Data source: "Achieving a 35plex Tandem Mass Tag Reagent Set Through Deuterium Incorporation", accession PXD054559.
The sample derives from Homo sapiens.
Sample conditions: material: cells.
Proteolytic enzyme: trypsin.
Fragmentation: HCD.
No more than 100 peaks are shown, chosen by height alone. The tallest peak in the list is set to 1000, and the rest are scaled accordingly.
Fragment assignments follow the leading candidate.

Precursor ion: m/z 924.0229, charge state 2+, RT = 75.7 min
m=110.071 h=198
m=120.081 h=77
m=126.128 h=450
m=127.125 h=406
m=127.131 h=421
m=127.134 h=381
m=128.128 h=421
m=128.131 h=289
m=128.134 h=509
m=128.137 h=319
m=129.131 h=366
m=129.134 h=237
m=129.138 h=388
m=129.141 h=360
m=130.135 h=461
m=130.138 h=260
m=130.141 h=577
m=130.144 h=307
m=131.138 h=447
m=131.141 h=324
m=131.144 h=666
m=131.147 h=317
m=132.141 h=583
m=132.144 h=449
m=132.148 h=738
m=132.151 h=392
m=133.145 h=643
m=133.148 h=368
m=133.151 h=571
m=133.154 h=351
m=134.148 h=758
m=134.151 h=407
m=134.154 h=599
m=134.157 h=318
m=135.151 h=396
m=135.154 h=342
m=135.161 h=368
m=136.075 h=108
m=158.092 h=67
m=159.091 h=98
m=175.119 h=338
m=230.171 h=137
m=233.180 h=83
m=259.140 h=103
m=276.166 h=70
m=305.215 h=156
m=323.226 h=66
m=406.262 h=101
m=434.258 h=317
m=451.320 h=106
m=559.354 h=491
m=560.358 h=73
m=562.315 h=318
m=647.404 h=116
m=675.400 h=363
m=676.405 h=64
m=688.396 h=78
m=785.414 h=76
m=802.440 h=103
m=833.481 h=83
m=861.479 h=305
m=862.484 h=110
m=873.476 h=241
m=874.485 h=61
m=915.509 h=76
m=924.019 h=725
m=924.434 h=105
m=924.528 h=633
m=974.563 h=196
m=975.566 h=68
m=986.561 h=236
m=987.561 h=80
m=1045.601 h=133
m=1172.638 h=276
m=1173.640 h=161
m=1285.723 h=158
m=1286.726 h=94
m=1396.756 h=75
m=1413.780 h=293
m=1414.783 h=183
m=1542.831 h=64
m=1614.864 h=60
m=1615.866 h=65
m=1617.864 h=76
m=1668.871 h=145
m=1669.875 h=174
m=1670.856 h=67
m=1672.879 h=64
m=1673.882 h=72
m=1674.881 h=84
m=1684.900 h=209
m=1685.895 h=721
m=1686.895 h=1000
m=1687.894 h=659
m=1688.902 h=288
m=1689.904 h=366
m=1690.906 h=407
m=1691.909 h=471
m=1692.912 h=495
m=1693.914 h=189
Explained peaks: y1 (175.119), y2 (276.166), y5 (559.354), y6 (688.396), y7 (802.440), y8 (873.476), y9 (986.561), y10 (1172.638), y11 (1285.723), y12 (1413.780), b1 (434.258), b2 (562.315), b3 (675.400), b4 (861.479), b5 (974.563), b6 (1045.601), y1-NH3 (158.092), y2-NH3 (259.140), y7-NH3 (785.414), y12-NH3 (1396.756), a1 (406.262), a3 (647.404), a4 (833.481), precursor-NH3(2+) (915.509), precursor(2+) (924.019), imm W (159.091), whole tag (305.215), tag reporter (126.128), tag reporter (127.125), tag reporter (127.131), tag reporter (127.134), tag reporter (128.128), tag reporter (128.131), tag reporter (128.134), tag reporter (128.137), tag reporter (129.131), tag reporter (129.134), tag reporter (129.138), tag reporter (129.141), tag reporter (130.135), tag reporter (130.138), tag reporter (130.141), tag reporter (130.144), tag reporter (131.138), tag reporter (131.141), tag reporter (131.144), tag reporter (131.147), tag reporter (132.141), tag reporter (132.144), tag reporter (132.148), tag reporter (132.151), tag reporter (133.145), tag reporter (133.148), tag reporter (133.151), tag reporter (133.154), tag reporter (134.148), tag reporter (134.151), tag reporter (134.154), tag reporter (134.157), tag reporter (135.151), tag reporter (135.154), tag reporter (135.161), y5 iso1 (560.358), b3 iso1 (676.405), b4 iso1 (862.484), y8 iso1 (874.485), precursor(2+) iso1 (924.528), b5 iso1 (975.566), y9 iso1 (987.561), y10 iso1 (1173.640), y11 iso1 (1286.726), y12 iso1 (1414.783)
Hits:
1. [TMTpro]-EQLWLANEGLITR - high
Modifications: a TMTpro tag on the N-terminus
Chemical formula: C77[13C]7H136N20[15N]2O24
Precursor mass error: +2.1 ppm
Share of listed intensity explained: 77%
Bond coverage: 10 of 12
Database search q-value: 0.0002
Organism: Homo sapiens